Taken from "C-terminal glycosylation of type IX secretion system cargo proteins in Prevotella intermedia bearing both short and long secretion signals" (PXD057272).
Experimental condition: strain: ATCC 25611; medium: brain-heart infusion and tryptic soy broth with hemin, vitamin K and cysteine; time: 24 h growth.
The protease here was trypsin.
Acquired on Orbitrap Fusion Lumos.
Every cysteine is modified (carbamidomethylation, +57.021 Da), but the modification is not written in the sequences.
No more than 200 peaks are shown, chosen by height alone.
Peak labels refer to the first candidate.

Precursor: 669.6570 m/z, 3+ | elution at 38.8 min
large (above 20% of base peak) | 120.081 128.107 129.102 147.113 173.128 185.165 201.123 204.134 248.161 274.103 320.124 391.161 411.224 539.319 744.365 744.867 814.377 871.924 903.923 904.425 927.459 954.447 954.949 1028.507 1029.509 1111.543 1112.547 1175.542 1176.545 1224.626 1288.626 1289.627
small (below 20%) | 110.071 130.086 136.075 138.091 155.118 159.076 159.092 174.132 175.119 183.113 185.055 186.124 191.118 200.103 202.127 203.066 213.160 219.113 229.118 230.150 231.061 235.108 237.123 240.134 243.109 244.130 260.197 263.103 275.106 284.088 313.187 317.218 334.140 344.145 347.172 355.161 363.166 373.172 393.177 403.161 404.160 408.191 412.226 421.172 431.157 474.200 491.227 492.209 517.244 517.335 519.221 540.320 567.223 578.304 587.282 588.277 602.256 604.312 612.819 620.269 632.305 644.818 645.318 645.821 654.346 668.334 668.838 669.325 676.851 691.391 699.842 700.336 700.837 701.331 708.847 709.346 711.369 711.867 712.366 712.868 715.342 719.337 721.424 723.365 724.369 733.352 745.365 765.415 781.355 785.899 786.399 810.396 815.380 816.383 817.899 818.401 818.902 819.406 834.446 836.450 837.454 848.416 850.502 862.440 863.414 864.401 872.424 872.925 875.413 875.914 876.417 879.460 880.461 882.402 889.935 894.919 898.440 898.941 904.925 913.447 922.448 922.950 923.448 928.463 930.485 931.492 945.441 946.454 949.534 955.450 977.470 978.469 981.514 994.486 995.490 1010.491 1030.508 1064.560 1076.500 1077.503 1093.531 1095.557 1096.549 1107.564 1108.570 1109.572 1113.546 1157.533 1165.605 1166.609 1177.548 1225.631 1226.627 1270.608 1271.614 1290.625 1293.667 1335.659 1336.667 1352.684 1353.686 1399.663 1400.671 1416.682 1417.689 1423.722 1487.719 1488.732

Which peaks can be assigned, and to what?
F immonium (120.081); y(1)-H2O (129.102); y(1)-NH3 (130.086); Y immonium (136.075); y(1) (147.113); int TG (159.076); a(2) (173.128); a(2) 13C (174.132); b(2)-H2O (183.113); int FA-CO (191.118); int AQ (200.103); b(2) (201.123); b(2) 13C (202.127); int FA (219.113); a(3) (230.150); int DF-CO (235.108); b(3)-H2O (240.134); int DK (244.130); y(2) (248.161); int DF (263.103); int TGD (274.103); int TGD 13C (275.106); int AQL (313.187); int GDF (320.124); int DFA (334.140); int FAQ (347.172); b(4)-H2O (355.161); b(4) (373.172); int GDFA (391.161); int CDK (404.160); y(3) (411.224); y(3) 13C (412.226); int TGDF (421.172); int LCDK (517.244); y(4) (539.319); y(4) 13C (540.320); int CDKY (567.223); y(9)²⁺ (588.277); y(10)-CH4SO²⁺ (612.819); y(10)²⁺ (644.818); y(10)²⁺ 13C (645.318); y(10)²⁺ 13C2 (645.821); y(5) (654.346); y(11)-CH4SO²⁺ (676.851); y(11)-H2O²⁺ (699.842); y(11)-NH3²⁺ (700.336); y(11)-NH3²⁺ 13C (700.837); y(11)²⁺ (708.847); y(11)²⁺ 13C (709.346); y(12)-CH4SO²⁺ (712.366); y(12)-CH4SO²⁺ 13C (712.868); b(7) (719.337); y(12)²⁺ (744.365); y(12)²⁺ 13C (744.867); y(12)²⁺ 13C2 (745.365); y(13)-CH4SO²⁺ (785.899); y(13)-CH4SO²⁺ 13C (786.399); y(6) (814.377); y(6) 13C (815.380); y(6) 13C2 (816.383); y(13)²⁺ (817.899); y(13)²⁺ 13C (818.401); y(13)²⁺ 13C2 (818.902); y(13)²⁺ 13C3 (819.406); y(15)-CH4SO²⁺ (871.924); y(15)-CH4SO²⁺ 13C (872.424); y(15)-CH4SO²⁺ 13C2 (872.925); y(14)²⁺ (875.413); y(14)²⁺ 13C (875.914); y(14)²⁺ 13C2 (876.417); y(15)-H2O²⁺ (894.919); y(15)²⁺ (903.923); y(15)²⁺ 13C (904.425); y(15)²⁺ 13C2 (904.925); y(16)-CH4SO²⁺ (922.448); y(16)-CH4SO²⁺ 13C (922.950); y(16)-CH4SO²⁺ 13C2 (923.448); y(7) (927.459); y(7) 13C (928.463); y(16)-H2O²⁺ (945.441); y(16)²⁺ (954.447); y(16)²⁺ 13C (954.949); y(16)²⁺ 13C2 (955.450); y(8)-H2O (1010.491); y(8) (1028.507); y(8) 13C (1029.509); y(8) 13C2 (1030.508); y(9)-CH4SO (1111.543); y(9)-CH4SO 13C (1112.547); y(9)-CH4SO 13C2 (1113.546); y(9)-H2O (1157.533); y(9) (1175.542); y(9) 13C (1176.545); y(9) 13C2 (1177.548); y(10)-CH4SO (1224.626); y(10)-CH4SO 13C (1225.631); y(10)-CH4SO 13C2 (1226.627); y(10)-H2O (1270.608); y(10)-H2O 13C (1271.614); y(10) (1288.626); b(12)-CH4SO (1289.627); b(12)-CH4SO 13C (1290.625); y(11)-CH4SO (1352.684); y(11)-CH4SO 13C (1353.686); y(11)-NH3 (1399.663); y(11)-NH3 13C (1400.671); y(11) (1416.682); y(11) 13C (1417.689); y(12)-CH4SO (1423.722); y(12) (1487.719); y(12) 13C (1488.732)

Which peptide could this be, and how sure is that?
VTGDFAQLM[Oxidation]TLCDKYTK
P(correct): 0.99
Other contenders: none
Likely also present: DDLDNTM[Oxidation]SLLGK/2 at m/z 669.31, with y(2) (204.134); b(2) (231.061); y(3) (317.218); b(3) (344.145); y(5) (517.335); y(7) (765.415); y(8) (879.460); y(9) (994.486); y(10) (1107.564)